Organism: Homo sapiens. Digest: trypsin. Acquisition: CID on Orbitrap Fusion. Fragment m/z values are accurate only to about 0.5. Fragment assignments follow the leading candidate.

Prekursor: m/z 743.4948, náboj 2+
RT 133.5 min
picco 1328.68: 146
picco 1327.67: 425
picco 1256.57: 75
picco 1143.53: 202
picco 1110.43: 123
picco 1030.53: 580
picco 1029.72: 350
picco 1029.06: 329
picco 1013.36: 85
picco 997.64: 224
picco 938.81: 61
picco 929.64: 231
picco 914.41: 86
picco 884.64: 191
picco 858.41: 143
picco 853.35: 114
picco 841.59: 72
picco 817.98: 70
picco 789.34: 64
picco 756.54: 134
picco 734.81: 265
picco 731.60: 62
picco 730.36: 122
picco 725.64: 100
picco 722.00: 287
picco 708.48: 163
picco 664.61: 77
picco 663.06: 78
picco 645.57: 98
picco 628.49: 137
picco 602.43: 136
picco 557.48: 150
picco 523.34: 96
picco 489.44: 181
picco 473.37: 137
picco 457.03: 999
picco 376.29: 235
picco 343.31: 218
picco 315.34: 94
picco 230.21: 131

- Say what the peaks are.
  a(1) = 315.34 | b(1) = 343.31 | y(1) = 376.29 | y(2) = 489.44 | b(3) = 557.48 | y(3) = 602.43 | b(4) = 628.49 | y(4) = 730.36 | precursor-18(2+) = 734.81 | b(5) = 756.54 | y(5)-17 = 841.59 | y(5) = 858.41 | b(6) = 884.64 | y(6) = 929.64 | b(7) = 997.64 | y(7) = 1030.53 | y(8) = 1143.53

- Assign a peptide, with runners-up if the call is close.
  [TMT6plex]-LITAQQILK[TMT6plex]
Confidence: 99%

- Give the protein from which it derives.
  Serpin I2 (SERPINI2, O75830), residues 265 to 273.

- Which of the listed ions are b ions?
  b1, b3, b4, b5, b6 and b7.

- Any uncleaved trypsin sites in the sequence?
  It has none.

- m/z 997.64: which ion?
  Peak at m/z 997.64, assigned b(7): the first 7 residues (LITAQQI), charge 1+.